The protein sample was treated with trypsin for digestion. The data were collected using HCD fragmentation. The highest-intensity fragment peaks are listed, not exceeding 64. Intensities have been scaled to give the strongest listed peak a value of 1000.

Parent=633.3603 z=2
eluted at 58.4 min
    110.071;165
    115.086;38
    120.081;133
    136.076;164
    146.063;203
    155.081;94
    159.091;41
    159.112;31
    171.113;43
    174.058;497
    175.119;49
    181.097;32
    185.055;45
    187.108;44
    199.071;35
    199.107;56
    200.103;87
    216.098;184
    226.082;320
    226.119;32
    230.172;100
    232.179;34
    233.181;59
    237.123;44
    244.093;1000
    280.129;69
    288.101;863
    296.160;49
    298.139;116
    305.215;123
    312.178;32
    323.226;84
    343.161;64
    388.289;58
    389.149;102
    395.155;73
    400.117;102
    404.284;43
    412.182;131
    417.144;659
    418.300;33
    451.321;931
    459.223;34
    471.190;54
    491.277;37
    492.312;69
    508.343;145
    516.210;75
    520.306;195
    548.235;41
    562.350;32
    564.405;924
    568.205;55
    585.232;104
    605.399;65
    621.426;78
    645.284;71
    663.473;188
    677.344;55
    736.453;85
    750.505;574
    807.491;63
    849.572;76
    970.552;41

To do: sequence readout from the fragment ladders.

The precursor, m/z 633.3603 with charge state 2+, has neutral mass 1264.706 Da.

y series, reading in from the C-terminus, initial value water plus a proton (19.018):
y1 451.321: +432.303 = K(+304.21)
y2 564.405: +113.084 = L/I
y3 663.473: +99.068 = V
y4 750.505: +87.032 = S
y5 849.572: +99.067 = V
Difference between MH+ and the last y ion: 416.14 = a gap (residues unknown)

With a proton (1.007) as the starting point, the b ladder from the N-terminus reads:
b1 174.058: +173.051 = M with the terminal +42.01
b2 288.101: +114.043 = N
b3 417.144: +129.043 = E
b4 516.210: +99.066 = V

Answer: the peptide is (ac)-MNEVSVIK(tmtpro), with calculated mass 1264.702 Da. These steps cannot tell L from I.

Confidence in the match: 99%
Fragment annotation: a1 (146.063), VS-CO internal (159.112), b1 (174.058), VS internal (187.108), NE-CO internal (216.098), NE-H2O internal (226.082), NE internal (244.093), b2 (288.101), whole tag (305.215), NEV internal (343.161), a3 (389.149), b3-NH3 (400.117), b3 (417.144), y1 (451.321), b4 (516.210), y2 (564.405), b5-H2O (585.232), y3 (663.473), y4 (750.505), y5 (849.572)